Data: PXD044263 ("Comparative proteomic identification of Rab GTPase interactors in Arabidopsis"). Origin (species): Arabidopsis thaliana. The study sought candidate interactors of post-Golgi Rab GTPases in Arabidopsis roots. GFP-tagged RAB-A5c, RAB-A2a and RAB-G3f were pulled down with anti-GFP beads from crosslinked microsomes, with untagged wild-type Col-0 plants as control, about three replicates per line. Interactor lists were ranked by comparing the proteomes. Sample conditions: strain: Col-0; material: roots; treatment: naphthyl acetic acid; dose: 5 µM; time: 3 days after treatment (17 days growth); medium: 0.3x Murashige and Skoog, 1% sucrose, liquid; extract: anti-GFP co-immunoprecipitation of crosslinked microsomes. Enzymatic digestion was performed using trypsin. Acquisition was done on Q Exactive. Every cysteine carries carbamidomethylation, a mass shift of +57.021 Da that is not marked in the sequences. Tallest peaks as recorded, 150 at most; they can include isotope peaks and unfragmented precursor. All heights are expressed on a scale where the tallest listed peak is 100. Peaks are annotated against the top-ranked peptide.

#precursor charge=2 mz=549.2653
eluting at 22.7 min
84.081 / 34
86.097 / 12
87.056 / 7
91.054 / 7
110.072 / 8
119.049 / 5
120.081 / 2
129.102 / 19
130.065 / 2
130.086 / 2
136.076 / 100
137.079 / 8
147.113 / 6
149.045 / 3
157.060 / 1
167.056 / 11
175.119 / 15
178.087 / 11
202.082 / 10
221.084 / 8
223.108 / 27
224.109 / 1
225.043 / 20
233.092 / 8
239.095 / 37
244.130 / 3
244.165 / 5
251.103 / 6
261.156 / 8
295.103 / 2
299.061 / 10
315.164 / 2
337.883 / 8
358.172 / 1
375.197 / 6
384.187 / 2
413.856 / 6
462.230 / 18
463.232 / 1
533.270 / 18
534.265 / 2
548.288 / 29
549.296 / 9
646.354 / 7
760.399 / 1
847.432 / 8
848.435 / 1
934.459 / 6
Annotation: imm K-NH3 (84.081), imm L/I (86.097), imm N (87.056), y1-H2O (129.102), y1-NH3 (130.086), imm Y (136.076), imm Y 13C (137.079), y1 (147.113), internal SN (202.082), a2 (223.108), a2 13C (224.109), b2-H2O (233.092), y2-NH3 (244.130), b2 (251.103), y2 (261.156), y6-NH3++ (315.164), y3-NH3 (358.172), y3 (375.197), y4 (462.230), y4 13C (463.232), y5 (533.270), y6 (646.354), y7 (760.399), y8 (847.432), y8 13C (848.435), y9 (934.459)
Plausible peptides: {"YSSNLASNNK": "high, 99%"}
Modified residues: none | Formula: C45H72N14O18 | Calculated monoisotopic mass: 1096.5149 Da | Mass error: +1.0 ppm | Intensity explained: 61%